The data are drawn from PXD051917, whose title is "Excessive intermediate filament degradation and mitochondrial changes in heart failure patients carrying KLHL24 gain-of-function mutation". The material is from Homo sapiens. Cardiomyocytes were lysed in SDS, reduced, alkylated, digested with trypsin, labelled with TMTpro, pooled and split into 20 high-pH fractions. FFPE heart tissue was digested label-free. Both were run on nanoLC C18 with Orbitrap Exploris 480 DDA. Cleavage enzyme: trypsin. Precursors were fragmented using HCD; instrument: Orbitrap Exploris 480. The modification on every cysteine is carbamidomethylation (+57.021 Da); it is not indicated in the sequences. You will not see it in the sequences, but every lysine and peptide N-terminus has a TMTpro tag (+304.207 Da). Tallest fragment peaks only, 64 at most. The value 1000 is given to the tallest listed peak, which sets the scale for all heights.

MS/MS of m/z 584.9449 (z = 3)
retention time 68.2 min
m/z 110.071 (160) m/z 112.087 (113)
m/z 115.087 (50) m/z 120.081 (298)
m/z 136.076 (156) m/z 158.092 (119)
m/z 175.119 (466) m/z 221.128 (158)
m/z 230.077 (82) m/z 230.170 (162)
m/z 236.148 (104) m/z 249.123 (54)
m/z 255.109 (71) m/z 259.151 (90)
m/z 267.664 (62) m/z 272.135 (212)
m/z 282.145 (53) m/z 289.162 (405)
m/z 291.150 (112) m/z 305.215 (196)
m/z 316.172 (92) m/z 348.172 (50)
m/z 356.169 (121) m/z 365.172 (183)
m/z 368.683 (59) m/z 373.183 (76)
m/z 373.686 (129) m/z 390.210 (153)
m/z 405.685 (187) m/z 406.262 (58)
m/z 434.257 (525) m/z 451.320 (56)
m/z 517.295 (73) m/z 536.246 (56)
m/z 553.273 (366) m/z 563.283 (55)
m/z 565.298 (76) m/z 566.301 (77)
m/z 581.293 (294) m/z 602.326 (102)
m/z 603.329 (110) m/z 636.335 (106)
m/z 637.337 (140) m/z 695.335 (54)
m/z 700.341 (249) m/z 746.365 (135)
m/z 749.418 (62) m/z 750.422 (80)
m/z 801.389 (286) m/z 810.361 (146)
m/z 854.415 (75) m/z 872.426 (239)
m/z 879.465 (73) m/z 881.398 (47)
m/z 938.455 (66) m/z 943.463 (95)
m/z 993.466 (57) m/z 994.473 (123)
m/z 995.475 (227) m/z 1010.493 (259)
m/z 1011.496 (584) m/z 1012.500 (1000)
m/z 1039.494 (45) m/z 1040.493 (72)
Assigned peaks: {"y1": 175.119, "y2": 289.162, "y3": 390.210, "y4": 553.273, "y5": 700.341, "y6": 801.389, "y7": 872.426, "y8": 943.463, "b1": 434.257, "b2": 581.293, "b3": 695.335, "b4": 810.361, "b5": 881.398, "y1-NH3": 158.092, "y2-NH3": 272.135, "y3-NH3": 373.183, "y4-NH3": 536.246, "y7-H2O": 854.415, "b2-CH4SO": 517.295, "b2-H2O": 563.283, "b4-CH4SO": 746.365, "a1": 406.262, "internal-TF-CO": 221.128, "internal-ND": 230.077, "internal-TF": 249.123, "immonium R-NH3": 112.087, "immonium F": 120.081, "immonium Y": 136.076, "whole tag": 305.215}
Match: EM(+15.99)NDAATFYTNR
ID confidence: secure
Runners-up: none found
Chemical formula: C68[13C]7H114N18[15N]2O26S | Theoretical neutral mass: 1751.8109 Da | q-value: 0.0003 | Source protein: Adenylyl cyclase-associated protein 2 (CAP2, P40123) | Measured neutral mass: 1751.813 Da | Order not shown by the fragments: none